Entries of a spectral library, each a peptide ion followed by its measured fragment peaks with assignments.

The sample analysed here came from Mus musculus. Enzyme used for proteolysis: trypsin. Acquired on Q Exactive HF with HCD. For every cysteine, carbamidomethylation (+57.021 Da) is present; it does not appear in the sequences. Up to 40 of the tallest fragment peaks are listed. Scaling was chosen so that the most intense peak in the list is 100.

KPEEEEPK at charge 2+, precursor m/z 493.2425
```
* 129.102, 100 = y1-H2O
* 130.086, 18 = y1-NH3
* 136.075, 19
* 147.112, 37 = y1
* 158.092, 20
* 175.071, 12
* 175.118, 68
* 214.081, 13
* 215.112, 15
* 226.154, 30 = b2
* 232.139, 69
* 244.164, 84 = y2
* 283.102, 13
* 301.113, 14
* 355.196, 15 = b3
* 377.195, 29
* 428.868, 13
* 429.206, 79
* 429.698, 14
* 430.263, 21
* 437.874, 14
* 438.861, 12
* 439.154, 16
* 447.865, 22
* 448.876, 14
* 456.871, 50
* 457.161, 17
* 465.876, 37
* 466.851, 26
* 474.881, 18
* 475.196, 13
* 475.860, 41
* 484.237, 14 = b4
* 484.730, 23 = p-NH3++
* 484.866, 56
* 502.877, 14
* 614.227, 33 = PEEEE internal
* 742.323, 44 = b6
* 760.334, 21 = y6
* 857.385, 97 = y7
```
How sure: 0.99

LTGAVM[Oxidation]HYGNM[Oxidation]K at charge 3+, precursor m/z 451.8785
```
* 129.102, 100 = y1-H2O
* 130.086, 17 = y1-NH3
* 142.122, 28
* 143.117, 50
* 147.112, 35 = y1
* 152.106, 14
* 159.076, 15
* 171.112, 12
* 175.118, 30
* 187.143, 40 = a2
* 215.138, 23 = b2
* 217.081, 12
* 228.133, 12 = GAV internal
* 230.112, 22 = TGA internal
* 302.685, 26
* 303.213, 12
* 321.189, 12
* 388.290, 15
* 400.228, 15
* 407.629, 30
* 417.255, 38
* 443.224, 21
* 443.621, 45
* 444.874, 28
* 465.210, 12 = y4
* 474.223, 11
* 486.253, 18
* 506.256, 15
* 538.251, 31 = y10-CH4SO++
* 564.275, 14 = y5-CH4SO
* 570.250, 20 = y10++
* 588.775, 20 = y11-CH4SO++
* 620.775, 12 = y11++
* 628.272, 14 = y5
* 674.234, 13
* 701.333, 11 = y6-CH4SO
* 732.361, 42
* 765.331, 17 = y6
* 803.276, 17
* 848.367, 17 = y7-CH4SO
```
How sure: 0.99